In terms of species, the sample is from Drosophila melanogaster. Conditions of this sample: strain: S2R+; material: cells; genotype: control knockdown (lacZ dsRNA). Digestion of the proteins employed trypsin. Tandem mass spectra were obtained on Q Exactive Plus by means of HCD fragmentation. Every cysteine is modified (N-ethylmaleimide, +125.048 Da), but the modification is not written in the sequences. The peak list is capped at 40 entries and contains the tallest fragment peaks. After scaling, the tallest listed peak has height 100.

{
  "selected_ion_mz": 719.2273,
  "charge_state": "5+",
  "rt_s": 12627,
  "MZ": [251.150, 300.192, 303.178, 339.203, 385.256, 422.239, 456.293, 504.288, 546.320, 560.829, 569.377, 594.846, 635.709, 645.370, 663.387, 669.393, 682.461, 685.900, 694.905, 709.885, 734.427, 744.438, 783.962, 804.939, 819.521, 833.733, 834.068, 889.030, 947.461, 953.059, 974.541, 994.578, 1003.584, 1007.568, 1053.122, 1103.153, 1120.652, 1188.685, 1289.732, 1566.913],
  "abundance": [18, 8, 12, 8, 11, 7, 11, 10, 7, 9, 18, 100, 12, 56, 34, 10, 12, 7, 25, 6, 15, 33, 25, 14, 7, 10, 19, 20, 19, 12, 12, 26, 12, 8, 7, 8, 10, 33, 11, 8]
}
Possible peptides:
  LHGLKPVFDIPLHVPIQTVVVTPGNTHILAPLR (good)
PTMs: none | Molecular formula: C169H275N45O41 | Cleavages seen: 18 of 32 | Order not fixed by the main ion series: L1-H2, G3-D9, P11-H13, P15-I16, G24-T26, P31-R33
Peak annotations: 251.15 b2, 300.19 int TVV, 339.20 int PIQ, 385.26 y3, 456.29 y4, 504.29 b9(2+), 546.32 y10(2+), 560.83 b10(2+), 569.38 y5, 594.85 y11(2+), 635.71 b17(3+), 645.37 y12(2+), 669.39 b18(3+), 682.46 y6, 685.90 y13-H2O(2+), 694.91 y13(2+), 734.43 b13(2+), 744.44 y14(2+), 783.96 b14(2+), 819.52 y7, 889.03 b16(2+), 953.06 b17(2+), 994.58 b18-H2O(2+), 1003.58 b18(2+), 1007.57 b9, 1053.12 b19(2+), 1120.65 b10, 1188.69 y11, 1289.73 y12, 1566.91 b14